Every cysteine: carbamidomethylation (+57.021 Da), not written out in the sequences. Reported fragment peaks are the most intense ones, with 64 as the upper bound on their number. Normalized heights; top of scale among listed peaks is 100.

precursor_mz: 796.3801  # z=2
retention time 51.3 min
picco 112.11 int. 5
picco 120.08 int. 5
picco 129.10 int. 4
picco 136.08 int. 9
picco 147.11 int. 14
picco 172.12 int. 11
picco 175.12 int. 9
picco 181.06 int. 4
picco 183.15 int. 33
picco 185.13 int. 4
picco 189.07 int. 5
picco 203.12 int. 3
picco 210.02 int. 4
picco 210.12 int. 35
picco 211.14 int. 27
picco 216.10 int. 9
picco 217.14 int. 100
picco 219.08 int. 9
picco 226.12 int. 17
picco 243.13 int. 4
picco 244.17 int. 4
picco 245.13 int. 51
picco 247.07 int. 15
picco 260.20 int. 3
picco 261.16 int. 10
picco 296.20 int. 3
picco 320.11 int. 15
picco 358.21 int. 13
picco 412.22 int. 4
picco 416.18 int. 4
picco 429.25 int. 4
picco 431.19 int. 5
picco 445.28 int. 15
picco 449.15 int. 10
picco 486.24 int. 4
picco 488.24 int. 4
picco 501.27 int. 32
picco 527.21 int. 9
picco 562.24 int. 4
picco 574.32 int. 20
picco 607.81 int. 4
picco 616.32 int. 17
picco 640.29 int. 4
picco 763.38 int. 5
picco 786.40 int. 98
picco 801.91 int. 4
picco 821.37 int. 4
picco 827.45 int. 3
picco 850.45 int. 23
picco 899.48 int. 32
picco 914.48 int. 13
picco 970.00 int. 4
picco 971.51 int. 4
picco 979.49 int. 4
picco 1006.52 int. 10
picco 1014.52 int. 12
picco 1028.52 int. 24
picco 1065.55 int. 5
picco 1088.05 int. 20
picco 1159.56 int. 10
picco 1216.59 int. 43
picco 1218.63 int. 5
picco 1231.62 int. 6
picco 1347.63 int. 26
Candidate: MIMGMELPDEGQIK
Confidence: 99%
Molecular formula: C67H114N16O22S3
Calculated mass: 1590.7456 Da
Precursor error: +0.0 ppm
Cleavages seen: 10 of 13
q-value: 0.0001
From protein: ABC transporter (slr0864, P73758)
Location: 369-382
Peak identities: 217.14 is a2, 786.40 is y7, 245.13 is b2, 1216.59 is y11, 183.15 is internal-LP-28, 899.48 is y8, 211.14 is internal-LP, 1347.63 is y12, 1028.52 is y9, 574.32 is y5, 445.28 is y4, 320.11 is internal-MGM, 147.11 is y1, 449.15 is internal-MGME, 1159.56 is y10, 527.21 is internal-PDEGQ, 189.07 is internal-MG, 431.19 is internal-GMEL, 640.29 is internal-PDEGQI, 243.13 is internal-EL, 129.10 is y1-18, 260.20 is y2

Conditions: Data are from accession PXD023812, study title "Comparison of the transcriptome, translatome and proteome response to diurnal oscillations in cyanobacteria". The sample analysed here came from Synechocystis sp. PCC 6803 substr. GT-I. Sample details: strain: PCC 6803 substrain GT-I; material: cells; medium: BG-11; setting: turbidostat photobioreactor, artificial day-night light regime, 7% CO2. Proteins were subjected to digestion with trypsin. For these measurements the instrument was Q Exactive HF and fragmentation was done by HCD.